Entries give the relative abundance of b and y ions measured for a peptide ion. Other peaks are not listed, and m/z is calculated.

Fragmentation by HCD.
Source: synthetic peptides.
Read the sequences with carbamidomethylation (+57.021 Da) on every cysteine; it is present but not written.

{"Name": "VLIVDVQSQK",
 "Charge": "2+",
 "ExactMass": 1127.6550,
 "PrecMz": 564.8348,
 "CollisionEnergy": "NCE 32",
 "mzs": [1029.5939, 916.5098, 803.4258, 704.3574, 589.3304, 540.3392, 490.2620, 458.7585, 425.3122, 362.2034, 326.2438, 275.1714, 213.1598, 147.1128],
 "intensities": [0.09, 0.78, 0.80, 0.62, 0.22, 0.02, 0.13, 0.03, 0.01, 0.23, 0.19, 0.04, 1.00, 0.05],
 "label": ["y9", "y8", "y7", "y6", "y5", "b5", "y4", "y8^2+", "b4", "y3", "b3", "y2", "b2", "y1"]}

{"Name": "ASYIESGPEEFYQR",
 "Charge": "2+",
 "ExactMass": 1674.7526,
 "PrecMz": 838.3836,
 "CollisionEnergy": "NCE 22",
 "mzs": [1373.5896, 1354.6273, 1241.5433, 1210.5262, 1112.5007, 1063.4579, 1025.4686, 968.4472, 759.3490, 742.3519, 708.3199, 677.8173, 651.2985, 621.2753, 613.3093, 564.2664, 556.7540, 466.2408, 435.2238, 322.1397, 303.1775, 175.1190],
 "intensities": [0.03, 0.15, 0.89, 0.04, 1.00, 0.05, 0.76, 0.61, 0.18, 0.08, 0.14, 0.16, 0.11, 0.03, 0.17, 0.24, 0.03, 0.15, 0.34, 0.41, 0.10, 0.09],
 "label": ["b12", "y11", "y10", "b11", "y9", "b10", "y8", "y7", "y12^2+", "y5", "b7", "y11^2+", "b6", "y10^2+", "y4", "b5", "y9^2+", "y3", "b4", "b3", "y2", "y1"]}

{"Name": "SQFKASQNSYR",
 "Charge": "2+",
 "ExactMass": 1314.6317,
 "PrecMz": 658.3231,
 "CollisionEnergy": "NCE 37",
 "mzs": [1100.5483, 953.4799, 825.3849, 754.3478, 667.3158, 649.3304, 562.2984, 550.7778, 539.2573, 477.2436, 425.2143, 363.1663, 338.1823, 216.0979, 175.1190],
 "intensities": [0.35, 0.42, 1.00, 0.50, 0.08, 0.03, 0.06, 0.07, 0.07, 0.11, 0.03, 0.06, 0.02, 0.72, 0.11],
 "label": ["y9", "y8", "y7", "y6", "y5", "b6", "b5", "y9^2+", "y4", "y8^2+", "y3", "b3", "y2", "b2", "y1"]}

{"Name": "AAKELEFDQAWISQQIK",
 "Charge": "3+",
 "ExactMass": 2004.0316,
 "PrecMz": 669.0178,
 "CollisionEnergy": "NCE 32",
 "mzs": [1289.6161, 1103.5367, 1032.4996, 973.5466, 904.4411, 902.5094, 789.4141, 716.4301, 645.3117, 642.3457, 603.3461, 552.2720, 516.7535, 516.3140, 513.3031, 452.7242, 451.7584, 400.2191, 388.2554, 358.7187, 271.1765, 260.1969, 147.1128, 143.0815],
 "intensities": [0.02, 0.21, 0.09, 0.20, 0.16, 0.57, 0.13, 0.82, 0.04, 0.24, 1.00, 0.05, 0.06, 0.10, 0.14, 0.08, 0.04, 0.08, 0.10, 0.02, 0.04, 0.06, 0.10, 0.05],
 "label": ["b11", "b10", "b9", "y8", "b8", "y7", "b7", "y6", "b11^2+", "b6", "y5", "b10^2+", "b9^2+", "y4", "b5", "b8^2+", "y7^2+", "b4", "y3", "y6^2+", "b3", "y2", "y1", "b2"]}

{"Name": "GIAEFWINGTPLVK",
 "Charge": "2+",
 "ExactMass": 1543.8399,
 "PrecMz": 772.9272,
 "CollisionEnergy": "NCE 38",
 "mzs": [1174.6619, 1027.5935, 841.5142, 728.4301, 704.3402, 614.3872, 557.3657, 518.2609, 456.3181, 371.1925, 359.2653, 246.1812, 242.1499, 171.1128, 147.1128],
 "intensities": [0.03, 0.10, 0.19, 0.24, 0.03, 0.12, 0.05, 0.02, 1.00, 0.09, 0.07, 0.31, 0.37, 0.47, 0.16],
 "label": ["y10", "y9", "y8", "y7", "b6", "y6", "y5", "b5", "y4", "b4", "y3", "y2", "b3", "b2", "y1"]}

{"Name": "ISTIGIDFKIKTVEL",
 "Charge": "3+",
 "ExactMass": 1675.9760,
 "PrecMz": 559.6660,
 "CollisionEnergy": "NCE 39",
 "mzs": [1262.7355, 1205.7140, 1092.6299, 977.6030, 975.5510, 830.5346, 782.4532, 773.4480, 702.4396, 688.4134, 631.8714, 608.8687, 603.3607, 589.3555, 546.8186, 489.3051, 472.2766, 461.2606, 415.7709, 302.1711, 295.1814, 261.1445, 201.1234, 132.1019],
 "intensities": [0.14, 0.03, 0.19, 0.12, 0.09, 0.20, 0.03, 0.03, 0.28, 0.06, 0.19, 0.03, 0.08, 0.56, 0.09, 0.08, 0.06, 0.05, 0.03, 0.11, 0.03, 0.19, 1.00, 0.45],
 "label": ["y11", "y10", "y9", "y8", "b9", "y7", "y14^2+", "b14^2+", "y6", "y12^2+", "y11^2+", "b11^2+", "y10^2+", "y5", "y9^2+", "y8^2+", "b5", "y4", "y7^2+", "b3", "y5^2+", "y2", "b2", "y1"]}

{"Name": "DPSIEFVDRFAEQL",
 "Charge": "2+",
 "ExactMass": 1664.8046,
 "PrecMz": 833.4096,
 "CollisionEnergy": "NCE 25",
 "mzs": [1406.6587, 1366.7002, 1277.6161, 1253.6161, 1206.5790, 1124.5735, 1059.5105, 977.5051, 878.4366, 788.3825, 767.8622, 763.4097, 703.8329, 689.3141, 607.3086, 542.2457, 460.2402, 413.2031, 389.2031, 300.1190, 260.1605, 213.0870],
 "intensities": [0.18, 0.09, 0.23, 0.45, 0.18, 0.50, 0.14, 0.36, 0.45, 0.27, 0.14, 0.23, 0.18, 0.32, 0.14, 0.91, 0.18, 0.45, 0.36, 1.00, 0.91, 0.27],
 "label": ["b12", "y11", "b11", "y10", "b10", "y9", "b9", "y8", "y7", "b7", "b13^2+", "y6", "b12^2+", "b6", "y5", "b5", "y4", "b4", "y3", "b3", "y2", "b2"]}

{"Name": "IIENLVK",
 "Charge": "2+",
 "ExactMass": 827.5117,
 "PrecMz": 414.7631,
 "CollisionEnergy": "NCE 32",
 "mzs": [715.4349, 602.3508, 583.3450, 473.3082, 470.2609, 359.2653, 356.2180, 246.1812, 227.1754, 147.1128],
 "intensities": [0.72, 1.00, 0.02, 0.17, 0.20, 0.10, 0.01, 0.24, 0.19, 0.25],
 "label": ["y6", "y5", "b5", "y4", "b4", "y3", "b3", "y2", "b2", "y1"]}

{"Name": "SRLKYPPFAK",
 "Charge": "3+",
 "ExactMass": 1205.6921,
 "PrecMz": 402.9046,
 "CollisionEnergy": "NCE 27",
 "mzs": [722.3872, 648.3828, 560.3373, 559.3239, 530.8005, 495.2820, 485.3195, 462.2711, 421.7478, 373.2214, 365.2183, 361.6972, 357.2245, 324.6950, 280.1656, 244.1404, 243.1634, 218.1499, 147.1128],
 "intensities": [0.09, 0.31, 0.28, 1.00, 0.13, 0.06, 0.57, 0.72, 0.02, 0.33, 0.09, 0.07, 0.08, 0.61, 0.85, 0.11, 0.05, 0.13, 0.26],
 "label": ["y6", "b5", "y9^2+", "y5", "b9^2+", "b8^2+", "b4", "y4", "b7^2+", "b6^2+", "y3", "y6^2+", "b3", "b5^2+", "y5^2+", "b2", "b4^2+", "y2", "y1"]}

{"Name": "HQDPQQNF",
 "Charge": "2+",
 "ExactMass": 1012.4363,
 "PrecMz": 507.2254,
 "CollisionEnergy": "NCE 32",
 "mzs": [848.3646, 734.3217, 606.2631, 478.2045, 381.1517, 367.6645, 303.6352, 280.1292, 266.1248, 166.0863],
 "intensities": [0.08, 0.24, 0.58, 0.14, 1.00, 0.04, 0.19, 0.12, 0.28, 0.22],
 "label": ["b7", "b6", "b5", "b4", "b3", "b6^2+", "b5^2+", "y2", "b2", "y1"]}

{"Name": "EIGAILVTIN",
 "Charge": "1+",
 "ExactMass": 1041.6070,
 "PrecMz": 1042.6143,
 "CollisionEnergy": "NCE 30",
 "mzs": [797.4767, 696.4291, 597.3607, 559.3450, 484.2766, 446.2609, 371.1925, 347.1925, 300.1554, 246.1448, 243.1339, 133.0608],
 "intensities": [0.08, 0.13, 0.47, 0.03, 1.00, 0.04, 0.70, 0.07, 0.12, 0.09, 0.12, 0.04],
 "label": ["b8", "b7", "b6", "y5", "b5", "y4", "b4", "y3", "b3", "y2", "b2", "y1"]}

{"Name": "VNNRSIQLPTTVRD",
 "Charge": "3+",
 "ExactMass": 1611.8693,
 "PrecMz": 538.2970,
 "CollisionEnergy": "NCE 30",
 "mzs": [929.5051, 925.5214, 812.4373, 801.4465, 757.4077, 700.3862, 688.3624, 684.3787, 591.3097, 571.2947, 490.2620, 484.2627, 463.2643, 406.7223, 401.2269, 389.2143, 344.6848, 342.6930, 214.1186, 134.0448],
 "intensities": [0.02, 0.19, 0.35, 0.11, 0.08, 0.05, 1.00, 0.15, 0.16, 0.03, 0.10, 0.02, 0.04, 0.15, 0.02, 0.03, 0.44, 0.03, 0.03, 0.02],
 "label": ["y8", "b8", "b7", "y7", "y13^2+", "y12^2+", "y6", "b6", "y5", "b5", "y4", "b4", "b8^2+", "b7^2+", "y7^2+", "y3", "y6^2+", "b6^2+", "b2", "y1"]}

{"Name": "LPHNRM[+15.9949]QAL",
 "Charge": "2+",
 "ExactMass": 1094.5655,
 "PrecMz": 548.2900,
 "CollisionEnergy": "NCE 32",
 "mzs": [982.4887, 885.4360, 748.3770, 634.3341, 491.7480, 482.7427, 447.2242, 443.2216, 383.1949, 348.2030, 211.1441, 203.1390, 132.1019],
 "intensities": [0.07, 0.24, 0.26, 0.04, 0.80, 0.17, 0.09, 1.00, 0.02, 0.06, 0.07, 0.03, 0.04],
 "label": ["y8", "y7", "y6", "y5", "y8^2+", "b8^2+", "b7^2+", "y7^2+", "b6^2+", "b3", "b2", "y2", "y1"]}